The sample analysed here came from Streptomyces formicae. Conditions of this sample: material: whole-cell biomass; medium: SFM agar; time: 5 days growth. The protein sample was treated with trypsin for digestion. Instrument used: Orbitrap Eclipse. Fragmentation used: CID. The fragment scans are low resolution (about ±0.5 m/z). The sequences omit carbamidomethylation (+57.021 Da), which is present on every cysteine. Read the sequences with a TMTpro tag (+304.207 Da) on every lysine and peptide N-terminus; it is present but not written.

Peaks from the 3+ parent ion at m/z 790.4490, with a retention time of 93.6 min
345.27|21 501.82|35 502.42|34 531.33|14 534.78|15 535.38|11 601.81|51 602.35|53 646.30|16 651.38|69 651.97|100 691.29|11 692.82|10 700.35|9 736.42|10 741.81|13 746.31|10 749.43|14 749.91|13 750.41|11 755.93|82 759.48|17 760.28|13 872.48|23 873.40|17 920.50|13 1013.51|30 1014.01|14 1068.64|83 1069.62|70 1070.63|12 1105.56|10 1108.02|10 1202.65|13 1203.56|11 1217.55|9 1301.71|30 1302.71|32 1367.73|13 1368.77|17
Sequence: LRDVVDAEVPVLIDADGLR
Certainty: almost certain, 99%
Elemental formula: C98[13C]7H178N26[15N]2O33; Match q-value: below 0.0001; Source protein: ADP-dependent (S)-NAD(P)H-hydrate dehydratase (nnrD, A0A291QDR5); Protein positions: 299-317; Measured neutral mass: 2368.325 Da; Residues whose order the peaks leave open: L1-V5, A7-E8, A15-D16, G17-R19
Annotation: 345.27 y3 +GLR | 531.33 y5 +AD | 646.30 y6 +D | 759.48 y7 +I | 872.48 y8 +L | 1068.64 y10 +PV | 534.78 y10^2 | 1367.73 y13 +AEV | 741.81 y14^2 +D | 501.82 b6^2 | 1202.65 b8 +AE | 601.81 b8^2 | 1301.71 b9 +V | 651.38 b9^2 | 700.35 b10^2 +P | 749.43 b11^2 +V | 920.50 b14^2 +LID | 1013.51 b16^2 +AD | 1069.62 y10 M+1 | 1203.56 b8 M+1